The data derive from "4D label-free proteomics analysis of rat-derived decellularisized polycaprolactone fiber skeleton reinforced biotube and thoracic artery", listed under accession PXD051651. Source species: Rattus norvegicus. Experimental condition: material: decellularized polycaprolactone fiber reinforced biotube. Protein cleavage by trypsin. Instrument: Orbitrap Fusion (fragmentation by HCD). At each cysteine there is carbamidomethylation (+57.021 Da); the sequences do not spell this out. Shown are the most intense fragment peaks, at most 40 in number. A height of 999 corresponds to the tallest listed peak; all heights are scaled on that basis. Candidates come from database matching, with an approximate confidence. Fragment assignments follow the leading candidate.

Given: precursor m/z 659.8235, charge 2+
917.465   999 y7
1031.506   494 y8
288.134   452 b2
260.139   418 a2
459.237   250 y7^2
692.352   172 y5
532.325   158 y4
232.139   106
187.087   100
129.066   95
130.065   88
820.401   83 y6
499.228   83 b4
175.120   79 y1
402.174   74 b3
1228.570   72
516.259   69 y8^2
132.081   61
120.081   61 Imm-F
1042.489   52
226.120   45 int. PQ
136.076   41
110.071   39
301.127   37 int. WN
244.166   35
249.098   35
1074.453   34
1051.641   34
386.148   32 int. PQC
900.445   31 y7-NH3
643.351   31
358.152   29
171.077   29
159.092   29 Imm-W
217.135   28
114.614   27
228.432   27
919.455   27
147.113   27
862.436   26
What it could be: {"TWNPQCPIFR": "99%"}
Calculated mass: 1317.6288 Da | Explained intensity: 77% | Bonds covered: 6 of 9 | Protein: P2X purinoceptor 7 (P2rx7, Q64663) | Position in protein: 221-230 | Taxon: Rattus norvegicus | Observed mass: 1317.632 Da | Order not fixed by the main ion series: T1-W2, P7-F9